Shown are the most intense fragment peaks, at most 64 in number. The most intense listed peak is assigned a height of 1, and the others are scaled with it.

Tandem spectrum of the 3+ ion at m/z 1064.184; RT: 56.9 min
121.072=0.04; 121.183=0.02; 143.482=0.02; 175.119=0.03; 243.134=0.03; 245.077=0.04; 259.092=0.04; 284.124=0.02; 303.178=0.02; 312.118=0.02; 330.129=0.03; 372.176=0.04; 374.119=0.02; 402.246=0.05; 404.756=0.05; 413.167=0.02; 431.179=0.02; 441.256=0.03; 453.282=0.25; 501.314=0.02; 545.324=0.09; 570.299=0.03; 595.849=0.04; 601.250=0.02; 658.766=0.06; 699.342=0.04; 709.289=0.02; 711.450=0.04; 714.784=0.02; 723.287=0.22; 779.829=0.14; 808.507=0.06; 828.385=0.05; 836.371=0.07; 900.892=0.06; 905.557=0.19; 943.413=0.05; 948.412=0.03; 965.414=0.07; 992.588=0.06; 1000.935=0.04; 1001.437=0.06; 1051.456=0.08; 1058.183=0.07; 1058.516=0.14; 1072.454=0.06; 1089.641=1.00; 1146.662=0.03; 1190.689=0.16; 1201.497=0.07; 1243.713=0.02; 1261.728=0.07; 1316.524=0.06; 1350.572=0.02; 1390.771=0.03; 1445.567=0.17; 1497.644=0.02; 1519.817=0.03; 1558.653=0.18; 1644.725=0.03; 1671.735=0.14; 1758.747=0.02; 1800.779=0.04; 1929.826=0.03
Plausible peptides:
* (cam)-RQVEEEDEEDELIEEATPSPPPIVVQR (doubtful)
* RQVE(cam)EEDEEDELIEEATPSPPPIVVQR (doubtful)
Localization is not certain.
Observed mass: 3189.530 Da
Ions assigned, taking the likeliest candidate: 175.119 (y1), 243.134 (int(EL)), 245.077 (int(ED)), 259.092 (int(EE)), 303.178 (y2), 312.118 (int(EEA-H2O)), 330.129 (int(EEA)), 372.176 (int(IEE)), 374.119 (int(EED)), 402.246 (y3), 404.756 (y7^2), 431.179 (int(EEAT)), 441.256 (b3), 453.282 (y8^2), 501.314 (y4), 545.324 (y10^2), 570.299 (b4), 595.849 (y11^2), 601.250 (b9^2), 658.766 (b10^2), 699.342 (b5), 711.450 (y6), 723.287 (b11^2), 779.829 (b12^2), 808.507 (y7), 828.385 (b6), 836.371 (b13^2), 900.892 (b14^2), 905.557 (y8), 943.413 (b7), 965.414 (b15^2), 992.588 (y9), 1000.935 (b16^2), 1001.437 (b16^2 isotope), 1051.456 (b17^2), 1058.183 (precursor-H2O^3), 1058.516 (precursor-NH3^3), 1072.454 (b8), 1089.641 (y10), 1190.689 (y11), 1201.497 (b9), 1243.713 (y12-H2O), 1261.728 (y12), 1316.524 (b10), 1390.771 (y13), 1445.567 (b11), 1519.817 (y14), 1558.653 (b12), 1671.735 (b13), 1800.779 (b14), 1929.826 (b15)

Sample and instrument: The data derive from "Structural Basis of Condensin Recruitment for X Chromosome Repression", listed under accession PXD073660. In terms of species, the sample is from Caenorhabditis elegans. The sample: treatment: BS3 cross-linking; dose: 0.5 mM BS3; extract: in-gel trypsin digest of cross-linked bands. Digest: trypsin. Acquisition was done on Orbitrap Ascend.